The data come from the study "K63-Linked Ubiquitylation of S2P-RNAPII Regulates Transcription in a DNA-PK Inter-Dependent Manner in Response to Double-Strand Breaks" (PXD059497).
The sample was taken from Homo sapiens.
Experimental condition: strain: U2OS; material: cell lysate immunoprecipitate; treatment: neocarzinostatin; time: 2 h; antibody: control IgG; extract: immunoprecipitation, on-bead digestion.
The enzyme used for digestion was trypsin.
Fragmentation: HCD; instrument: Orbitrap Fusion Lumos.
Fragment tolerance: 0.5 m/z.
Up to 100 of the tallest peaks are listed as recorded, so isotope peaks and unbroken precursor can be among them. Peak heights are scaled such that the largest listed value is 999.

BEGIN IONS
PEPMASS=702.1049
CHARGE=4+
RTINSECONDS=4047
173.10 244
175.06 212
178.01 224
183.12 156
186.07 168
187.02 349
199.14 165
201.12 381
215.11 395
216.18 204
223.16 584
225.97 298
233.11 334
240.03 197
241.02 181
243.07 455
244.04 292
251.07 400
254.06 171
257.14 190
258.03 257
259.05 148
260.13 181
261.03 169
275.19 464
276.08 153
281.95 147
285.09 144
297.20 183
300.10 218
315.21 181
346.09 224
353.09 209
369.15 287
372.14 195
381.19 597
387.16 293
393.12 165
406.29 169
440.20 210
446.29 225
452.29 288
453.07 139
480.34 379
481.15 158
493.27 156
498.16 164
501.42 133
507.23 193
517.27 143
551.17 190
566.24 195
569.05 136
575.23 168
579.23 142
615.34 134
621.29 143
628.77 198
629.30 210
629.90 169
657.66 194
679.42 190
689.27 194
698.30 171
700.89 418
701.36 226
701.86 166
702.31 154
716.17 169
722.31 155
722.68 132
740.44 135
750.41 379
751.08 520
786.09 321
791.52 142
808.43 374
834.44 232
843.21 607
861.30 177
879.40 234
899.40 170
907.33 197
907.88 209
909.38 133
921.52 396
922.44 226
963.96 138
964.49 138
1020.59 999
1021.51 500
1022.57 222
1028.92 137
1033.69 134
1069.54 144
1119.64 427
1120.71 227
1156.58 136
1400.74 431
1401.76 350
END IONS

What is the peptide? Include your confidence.
YSLEGAEELENAVSGHVVLEATTMKK
Estimated probability: 99%

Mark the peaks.
y2 275.19
y3 406.29
y4 507.23
y6 679.42
y7 808.43
y8 921.52
y9 1020.59
y10 1119.64
y13 1400.74
y15^2 786.09
y16^2 843.21
y18^2 963.96
b2 251.07
b4 493.27
b6 621.29
b8 879.40
b2-H2O 233.11
a2 223.16
a7 722.31
y14^2 or b7 750.41
y8 isotope 922.44
y9 isotope 1021.51
y10 isotope 1120.71
y13 isotope 1401.76